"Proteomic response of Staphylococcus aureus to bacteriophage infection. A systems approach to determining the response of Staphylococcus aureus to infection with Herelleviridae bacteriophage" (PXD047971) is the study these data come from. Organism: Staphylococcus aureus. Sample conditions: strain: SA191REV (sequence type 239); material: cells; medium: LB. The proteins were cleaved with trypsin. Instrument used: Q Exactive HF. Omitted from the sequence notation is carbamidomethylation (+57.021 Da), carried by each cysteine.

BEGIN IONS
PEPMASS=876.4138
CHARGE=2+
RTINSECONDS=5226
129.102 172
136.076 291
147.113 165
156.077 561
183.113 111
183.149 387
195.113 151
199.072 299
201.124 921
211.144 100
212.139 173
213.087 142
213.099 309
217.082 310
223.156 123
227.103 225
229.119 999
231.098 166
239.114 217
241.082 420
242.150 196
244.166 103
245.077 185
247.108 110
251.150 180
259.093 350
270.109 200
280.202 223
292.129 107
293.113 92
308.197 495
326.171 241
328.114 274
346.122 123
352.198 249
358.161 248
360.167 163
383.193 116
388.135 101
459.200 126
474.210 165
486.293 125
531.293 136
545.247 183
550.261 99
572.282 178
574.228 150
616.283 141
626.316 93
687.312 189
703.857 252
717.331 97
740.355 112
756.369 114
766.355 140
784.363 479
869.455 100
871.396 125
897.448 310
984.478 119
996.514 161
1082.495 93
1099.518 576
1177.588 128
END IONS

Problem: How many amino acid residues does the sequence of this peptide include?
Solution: 17 residues in total.

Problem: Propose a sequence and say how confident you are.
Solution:
1) DTEPPIPGDLTAANFGH	0.99

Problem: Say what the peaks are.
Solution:
- 156.077: y(1)
- 199.072: b(2)-H2O
- 213.099: y(2)
- 217.082: b(2)
- 270.109: int(PGD)
- 308.197: int(PPI)
- 328.114: b(3)-H2O
- 346.122: b(3)
- 360.167: y(3)
- 383.193: int(IPGD)
- 474.210: y(4)
- 545.247: y(5)
- 550.261: y(11) 2+
- 616.283: y(6)
- 703.857: y(14) 2+
- 717.331: y(7)
- 1082.495: y(11)-NH3
- 1099.518: y(11)

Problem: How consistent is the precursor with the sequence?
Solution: Referenced to the computed m/z of 876.4154, the error is -1.8 ppm.

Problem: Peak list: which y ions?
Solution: y1, y2, y3, y4, y5, y6, y7, y11 and y14.